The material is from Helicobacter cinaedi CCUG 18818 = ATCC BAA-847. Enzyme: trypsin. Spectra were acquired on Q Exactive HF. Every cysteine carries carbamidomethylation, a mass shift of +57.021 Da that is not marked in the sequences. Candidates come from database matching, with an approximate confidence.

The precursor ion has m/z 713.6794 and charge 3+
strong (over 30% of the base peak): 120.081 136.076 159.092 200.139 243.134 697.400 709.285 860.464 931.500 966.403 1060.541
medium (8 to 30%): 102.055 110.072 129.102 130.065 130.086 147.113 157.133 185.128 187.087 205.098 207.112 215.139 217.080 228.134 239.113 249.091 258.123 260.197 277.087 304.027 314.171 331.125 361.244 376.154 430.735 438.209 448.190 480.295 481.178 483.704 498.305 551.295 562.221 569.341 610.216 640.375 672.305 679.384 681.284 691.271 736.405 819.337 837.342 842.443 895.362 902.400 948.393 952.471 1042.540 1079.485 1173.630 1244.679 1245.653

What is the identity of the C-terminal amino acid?
Lysine, symbol K.

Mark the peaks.
147.113: y1, 260.197: y2, 361.244: y3, 498.305: y4, 569.341: y5, 640.375: y6, 697.400: y7, 860.464: y8, 430.735: y8^2, 931.500: y9, 1060.541: y10, 1173.630: y11, 205.098: b2, 481.178: b4, 610.216: b5, 709.285: b6, 895.362: b7, 966.403: b8, 1079.485: b9, 129.102: y1-18, 130.086: y1-17, 480.295: y4-18, 679.384: y7-18, 1042.540: y10-18, 187.087: b2-18, 691.271: b6-18, 902.400: b8-64, 948.393: b8-18, 157.133: internal AL-28, 185.128: internal AL, 215.139: internal TL, 239.113: internal HT, 243.134: internal LE, 249.091: internal EM(ox)-28, 258.123: internal WA, 277.087: internal EM(ox), 314.171: internal ALE, 376.154: internal M(ox)EV, 102.055: imm. E, 110.072: imm. H, 120.081: imm. F, 136.076: imm. Y, 159.092: imm. W

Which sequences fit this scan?
FGEM(ox)EVWALEAYGAAHTLK 0.99